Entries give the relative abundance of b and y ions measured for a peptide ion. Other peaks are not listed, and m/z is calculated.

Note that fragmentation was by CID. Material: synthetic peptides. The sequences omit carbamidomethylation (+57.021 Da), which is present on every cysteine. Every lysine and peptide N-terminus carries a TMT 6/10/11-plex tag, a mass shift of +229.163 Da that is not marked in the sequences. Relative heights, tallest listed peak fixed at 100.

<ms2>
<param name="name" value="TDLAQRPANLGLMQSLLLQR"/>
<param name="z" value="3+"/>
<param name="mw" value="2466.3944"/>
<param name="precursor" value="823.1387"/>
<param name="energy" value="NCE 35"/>
<mz_values>303.178 331.218 365.235 429.264 457.766 494.784 506.293 529.346 541.811 551.326 598.833 630.366 636.379 655.375 683.886 693.400 728.919 740.428 777.445 805.948 855.496 857.520 869.977 913.493 914.526 919.525 955.044 970.035 988.561 1011.578 1026.577 1069.099 1083.119 1101.645 1147.149 1158.666 1196.658 1271.750 1366.764 1385.793 1456.830 1479.848 1553.883</mz_values>
<intensity_values>1.79 8.93 3.57 21.42 19.64 1.79 8.93 14.28 5.36 7.14 14.28 21.42 5.36 5.36 19.64 12.50 5.36 7.14 19.64 44.65 7.14 25.00 32.15 35.72 30.35 16.08 5.36 32.15 39.28 100.00 41.06 25.00 17.86 14.28 37.50 33.94 1.79 10.71 1.79 3.57 1.79 1.79 25.00</intensity_values>
<label>"y2" "b1" "y6 2+" "y7 2+" "b6 2+" "y8 2+" "b7 2+" "y4" "b8 2+" "y9 2+" "b9 2+" "b4" "y11 2+" "b10 2+" "b11 2+" "y12 2+" "y13 2+" "b12 2+" "y14 2+" "b13 2+" "y15 2+" "y7" "b14 2+" "b15 2+" "b6" "y16 2+" "y17 2+" "b16 2+" "y8" "b7" "b17 2+" "y19 2+" "b18 2+" "y9" "b19 2+" "y10" "b9" "y11" "b11" "y12" "y13" "b12" "y14"</label>
</ms2>

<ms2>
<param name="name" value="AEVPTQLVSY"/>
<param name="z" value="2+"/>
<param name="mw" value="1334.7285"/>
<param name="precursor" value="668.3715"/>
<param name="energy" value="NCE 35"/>
<mz_values>269.113 301.207 368.182 481.266 529.318 609.324 626.371 807.425 855.477 968.561 1067.630</mz_values>
<intensity_values>50.00 20.01 30.01 20.01 100.00 20.01 10.00 60.01 70.02 80.04 90.05</intensity_values>
<label>"y2" "b1" "y3" "y4" "b3" "y5" "b4" "y7" "b6" "b7" "b8"</label>
</ms2>

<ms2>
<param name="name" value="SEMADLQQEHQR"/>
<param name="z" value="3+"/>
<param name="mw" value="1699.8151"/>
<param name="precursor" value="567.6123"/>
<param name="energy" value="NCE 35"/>
<mz_values>175.119 220.622 285.143 303.178 349.172 413.202 440.236 446.245 469.744 527.257 577.285 628.296 648.322 697.338 699.830 763.349 825.396 876.433 1004.492 1132.551 1261.593</mz_values>
<intensity_values>3.00 4.00 2.00 14.00 3.00 1.00 21.00 7.00 58.98 6.00 11.00 2.00 21.00 37.01 16.00 100.00 12.00 17.00 8.00 1.00 4.00</intensity_values>
<label>"y1" "y3 2+" "y4 2+" "y2" "y5 2+" "y6 2+" "y3" "b2" "y7 2+" "y8 2+" "b3" "y10 2+" "b4" "y5" "b10 2+" "b5" "y6" "b6" "b7" "b8" "b9"</label>
</ms2>

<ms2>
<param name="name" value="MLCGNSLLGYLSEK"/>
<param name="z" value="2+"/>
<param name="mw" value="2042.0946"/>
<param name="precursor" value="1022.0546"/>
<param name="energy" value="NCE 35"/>
<mz_values>361.211 376.276 474.295 505.318 576.347 592.350 634.325 676.885 691.347 705.434 785.411 805.390 841.953 868.498 892.422 925.519 1005.506 1038.603 1118.590 1151.687 1175.611 1238.719 1338.675 1352.762 1409.784 1451.759 1538.791 1569.814 1667.833 1682.898</mz_values>
<intensity_values>16.00 28.00 18.01 12.00 2.00 45.00 18.01 1.00 9.00 37.01 1.00 29.00 3.00 22.00 37.01 100.00 38.99 38.99 60.99 21.00 26.00 20.00 30.00 8.00 26.00 27.00 10.00 23.00 15.00 16.00</intensity_values>
<label>"b1" "y1" "b2" "y2" "y8 2+" "y3" "b3" "y10 2+" "b4" "y4" "y12 2+" "b5" "y13 2+" "y5" "b6" "y6" "b7" "y7" "b8" "y8" "b9" "y9" "b10" "y10" "y11" "b11" "b12" "y12" "b13" "y13"</label>
</ms2>

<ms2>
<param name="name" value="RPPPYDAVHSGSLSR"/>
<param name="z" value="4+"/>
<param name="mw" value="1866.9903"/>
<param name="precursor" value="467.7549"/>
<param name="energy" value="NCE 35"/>
<mz_values>175.119 248.465 262.151 290.692 303.664 339.218 343.509 372.193 375.235 386.271 397.863 420.750 421.728 430.214 450.577 457.246 462.267 478.264 483.324 494.916 498.595 513.782 514.760 519.289 536.289 563.316 565.300 580.377 596.291 606.321 631.846 644.818 741.870 743.379</mz_values>
<intensity_values>4.00 20.00 2.00 2.00 2.00 1.00 3.00 18.01 4.00 4.00 2.00 4.00 32.01 3.00 47.00 37.01 14.00 46.00 4.00 7.00 8.00 35.01 11.00 20.00 7.00 100.00 9.00 5.00 7.00 37.99 5.00 3.00 2.00 2.00</intensity_values>
<label>"y1" "y7 3+" "y2" "b3 2+" "y6 2+" "b4 2+" "y10 3+" "y7 2+" "y3" "b1" "y11 3+" "b5 2+" "y8 2+" "y12 3+" "b10 3+" "y9 2+" "y4" "b6 2+" "b2" "y14 3+" "b12 3+" "b7 2+" "y10 2+" "y5" "b13 3+" "b8 2+" "b14 3+" "b3" "y11 2+" "y6" "b9 2+" "y12 2+" "y14 2+" "y7"</label>
</ms2>

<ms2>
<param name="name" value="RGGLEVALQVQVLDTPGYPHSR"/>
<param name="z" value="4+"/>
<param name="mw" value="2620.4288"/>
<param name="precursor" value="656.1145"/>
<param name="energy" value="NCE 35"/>
<mz_values>248.635 262.151 307.203 330.167 358.677 371.724 386.271 399.210 407.204 443.293 456.777 457.728 490.256 496.263 500.314 513.319 515.241 532.943 571.783 577.348 594.316 613.398 621.317 626.882 685.347 690.912 708.048 716.347 727.055 734.881 740.446 742.441 746.062 787.436 796.988 798.910 813.400 816.446 841.509 854.501 855.452 890.971 905.025 912.546 914.448 940.505 982.062 1025.630 1029.475 1063.594 1142.559 1153.689 1241.627</mz_values>
<intensity_values>9.00 2.00 1.00 5.00 2.00 4.00 1.00 4.00 25.00 3.00 8.00 15.00 2.00 27.00 3.00 17.00 2.00 5.00 16.00 60.99 16.00 8.00 10.00 36.01 4.00 49.00 5.00 13.00 9.00 3.00 100.00 7.00 5.00 4.00 24.00 3.00 58.01 11.00 2.00 58.01 27.00 3.00 52.98 2.00 9.00 5.00 14.00 1.00 17.00 8.00 6.00 4.00 2.00</intensity_values>
<label>"y4 2+" "y2" "b4 2+" "y5 2+" "y6 2+" "b5 2+" "b1" "y3" "y7 2+" "b2" "b7 2+" "y8 2+" "y13 3+" "y4" "b3" "b8 2+" "y9 2+" "y14 3+" "y10 2+" "b9 2+" "y16 3+" "b4" "y11 2+" "b10 2+" "y12 2+" "b11 2+" "y19 3+" "y6" "y20 3+" "y13 2+" "b12 2+" "b5" "y21 3+" "b20 3+" "b13 2+" "y14 2+" "y7" "b21 3+" "b6" "b14 2+" "y15 2+" "y16 2+" "b15 2+" "b7" "y8" "y17 2+" "b17 2+" "b8" "y9" "b18 2+" "y10" "b9" "y11"</label>
</ms2>

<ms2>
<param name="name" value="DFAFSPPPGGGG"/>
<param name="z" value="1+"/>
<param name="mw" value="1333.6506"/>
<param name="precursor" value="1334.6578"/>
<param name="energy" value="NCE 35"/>
<mz_values>441.209 492.266 538.262 563.303 625.294 710.371 797.403 894.456 990.468 991.509 1088.561 1145.583 1202.604 1259.626</mz_values>
<intensity_values>13.00 12.00 56.01 25.00 4.00 36.01 100.00 11.00 4.00 7.00 2.00 7.00 12.00 9.00</intensity_values>
<label>"y6" "b2" "y7" "b3" "y8" "b4" "b5" "b6" "y11" "b7" "b8" "b9" "b10" "b11"</label>
</ms2>

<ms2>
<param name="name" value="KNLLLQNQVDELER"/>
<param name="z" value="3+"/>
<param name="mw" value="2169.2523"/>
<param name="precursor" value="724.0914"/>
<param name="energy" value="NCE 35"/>
<mz_values>294.218 304.162 351.239 407.781 417.246 464.323 520.865 546.288 584.895 587.428 622.318 641.916 661.315 678.859 701.471 705.945 755.479 760.384 812.993 814.555 877.514 888.442 927.639 934.056 998.578 1002.485 1040.723 1130.544 1168.782 1243.628 1282.825 1356.712 1469.796 1583.839</mz_values>
<intensity_values>2.00 3.00 16.00 56.01 15.00 100.00 73.00 60.01 62.01 9.00 1.00 48.00 26.00 2.00 31.01 60.01 16.00 28.00 71.00 10.00 50.00 15.00 17.00 10.00 43.99 37.01 16.00 21.00 7.00 24.00 2.00 7.00 3.00 1.00</intensity_values>
<label>"b1 2+" "y2" "b2 2+" "b3 2+" "y3" "b4 2+" "b5 2+" "y4" "b6 2+" "b1" "y10 2+" "b7 2+" "y5" "y11 2+" "b2" "b8 2+" "b9 2+" "y6" "b10 2+" "b3" "b11 2+" "y7" "b4" "b12 2+" "b13 2+" "y8" "b5" "y9" "b6" "y10" "b7" "y11" "y12" "y13"</label>
</ms2>

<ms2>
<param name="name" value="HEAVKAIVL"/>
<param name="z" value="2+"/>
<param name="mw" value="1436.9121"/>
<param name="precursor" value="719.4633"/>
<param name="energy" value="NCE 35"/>
<mz_values>367.229 496.272 512.321 547.840 567.309 604.382 653.916 666.377 772.549 871.618 942.655 1071.698</mz_values>
<intensity_values>6.00 8.00 16.00 43.99 4.00 100.00 89.99 6.00 6.00 3.00 10.00 7.00</intensity_values>
<label>"b1" "b2" "b5 2+" "b6 2+" "b3" "b7 2+" "b8 2+" "b4" "y5" "y6" "y7" "y8"</label>
</ms2>

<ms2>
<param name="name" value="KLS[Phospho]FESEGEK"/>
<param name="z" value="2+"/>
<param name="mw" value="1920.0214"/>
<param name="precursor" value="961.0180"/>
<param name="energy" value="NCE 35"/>
<mz_values>376.276 505.318 527.766 562.340 572.314 587.428 667.808 691.382 700.512 708.862 773.384 778.414 867.510 907.457 1014.579 1054.525 1143.622 1221.524 1334.608 1359.696 1545.760</mz_values>
<intensity_values>27.00 5.00 2.00 22.00 2.00 26.00 1.00 10.00 29.00 2.00 64.99 20.00 100.00 4.00 3.00 23.00 11.00 8.00 6.00 7.00 3.00</intensity_values>
<label>"y1" "y2" "y7 2+" "y3" "b5 2+" "b1" "y9 2+" "y4" "b2" "b8 2+" "b9 2+" "y5" "b3" "y6" "b4" "y7" "b5" "y8" "y9" "b7" "b9"</label>
</ms2>

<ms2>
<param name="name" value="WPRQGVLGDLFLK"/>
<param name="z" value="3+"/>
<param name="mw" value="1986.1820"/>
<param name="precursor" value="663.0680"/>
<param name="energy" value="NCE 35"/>
<mz_values>375.260 376.276 416.250 427.745 477.280 489.360 513.302 533.822 562.332 567.360 595.871 619.846 636.428 676.388 749.512 786.477 797.462 806.464 864.539 921.561 953.552 1034.645 1238.684 1351.768</mz_values>
<intensity_values>3.39 18.64 8.47 1.70 3.39 23.73 3.39 6.78 8.47 3.39 11.87 100.00 25.42 10.17 62.70 35.60 1.70 13.56 5.08 6.78 1.70 1.70 1.70 1.70</intensity_values>
<label>"y4 2+" "y1" "b1" "b5 2+" "b6 2+" "y2" "b2" "b7 2+" "b8 2+" "y8 2+" "y9 2+" "b9 2+" "y3" "b10 2+" "y4" "y12 2+" "b4" "b12 2+" "y5" "y6" "b6" "y7" "b9" "b10"</label>
</ms2>

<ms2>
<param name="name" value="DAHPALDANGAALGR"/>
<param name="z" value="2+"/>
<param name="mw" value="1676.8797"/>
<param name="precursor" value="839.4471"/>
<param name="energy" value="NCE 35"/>
<mz_values>345.197 416.262 475.251 487.299 510.769 544.320 553.293 563.304 567.791 596.301 631.820 650.346 658.363 667.339 721.383 723.881 729.400 752.391 844.427 949.494 957.511 1020.531 1028.548 1125.601 1134.574 1191.596 1262.633 1333.697 1503.775</mz_values>
<intensity_values>31.01 33.01 1.00 2.00 2.00 3.00 60.99 3.00 1.00 7.00 8.00 3.00 7.00 5.00 8.00 2.00 71.00 2.00 2.00 46.00 8.00 2.00 7.00 100.00 3.00 2.00 12.00 16.00 3.00</intensity_values>
<label>"b1" "y4" "b7 2+" "y5" "b8 2+" "y6" "b3" "y12 2+" "b9 2+" "b10 2+" "b11 2+" "b4" "y7" "b12 2+" "b5" "b13 2+" "y8" "b14 2+" "y9" "b7" "y10" "b8" "y11" "y12" "b9" "b10" "b11" "y14" "b14"</label>
</ms2>

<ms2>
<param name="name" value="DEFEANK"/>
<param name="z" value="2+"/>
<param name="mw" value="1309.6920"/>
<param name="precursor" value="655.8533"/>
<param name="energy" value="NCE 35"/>
<mz_values>345.197 345.703 376.276 474.240 483.758 490.319 561.356 621.308 690.398 750.351 821.388 837.467 935.431 966.509</mz_values>
<intensity_values>56.98 6.00 34.01 73.00 3.00 29.00 100.00 40.99 38.99 81.01 31.01 77.98 25.00 48.00</intensity_values>
<label>"b1" "y4 2+" "y1" "b2" "y6 2+" "y2" "y3" "b3" "y4" "b4" "b5" "y5" "b6" "y6"</label>
</ms2>